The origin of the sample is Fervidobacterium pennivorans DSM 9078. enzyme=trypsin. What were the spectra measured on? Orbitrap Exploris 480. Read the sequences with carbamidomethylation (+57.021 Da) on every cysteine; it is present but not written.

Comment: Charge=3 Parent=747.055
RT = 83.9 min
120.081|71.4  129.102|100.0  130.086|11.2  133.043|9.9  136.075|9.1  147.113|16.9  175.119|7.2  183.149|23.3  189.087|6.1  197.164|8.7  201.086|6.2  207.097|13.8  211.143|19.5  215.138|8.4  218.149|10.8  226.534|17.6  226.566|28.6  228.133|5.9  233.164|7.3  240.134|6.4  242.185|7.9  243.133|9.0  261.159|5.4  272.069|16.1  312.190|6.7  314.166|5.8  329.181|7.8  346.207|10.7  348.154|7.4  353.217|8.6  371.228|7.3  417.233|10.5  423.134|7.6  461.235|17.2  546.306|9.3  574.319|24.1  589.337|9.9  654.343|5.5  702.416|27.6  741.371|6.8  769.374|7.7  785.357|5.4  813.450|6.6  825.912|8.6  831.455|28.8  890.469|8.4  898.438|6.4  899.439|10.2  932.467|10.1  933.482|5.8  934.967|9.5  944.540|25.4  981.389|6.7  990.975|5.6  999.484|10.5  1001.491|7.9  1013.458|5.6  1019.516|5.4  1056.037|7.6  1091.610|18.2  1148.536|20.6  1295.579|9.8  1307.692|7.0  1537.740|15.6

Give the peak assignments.
147.113: y1 +K
218.149: y2 +A
346.207: y3 +Q
461.235: y4 +D
574.319: y5 +L
831.455: y7 +EK
944.540: y8 +L
1091.610: y9 +F
546.306: y9^2
1307.692: y11 +SE
654.343: y11^2
825.912: y14^2 +LDD
899.439: y15^2 +F
934.967: y16^2 +A
999.484: y17^2 +E
1056.037: y18^2 +L
242.185: b2 +KL
371.228: b3 +E
589.337: b5 +AF
702.416: b6 +L
932.467: b8 +DD
1148.536: b10 +SE
1537.740: b13 +FLE
769.374: b13^2
129.102: y1-18
130.086: y1-17
329.181: y3-17
813.450: y7-18
990.975: y17-17^2
353.217: b3-18
1001.491: b9-18
741.371: prec-17^3
201.086: internal EA
215.138: internal LE-28
233.164: internal FL-28
243.133: internal LE
261.159: internal FL
348.154: internal EAF
120.081: imm. F

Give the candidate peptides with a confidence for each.
KLEAFLDDSEFLEKLDQAK
Probability: 99%

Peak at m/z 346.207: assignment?
m/z 346.207: y3, the last 3 residues (QAK), charge 1+.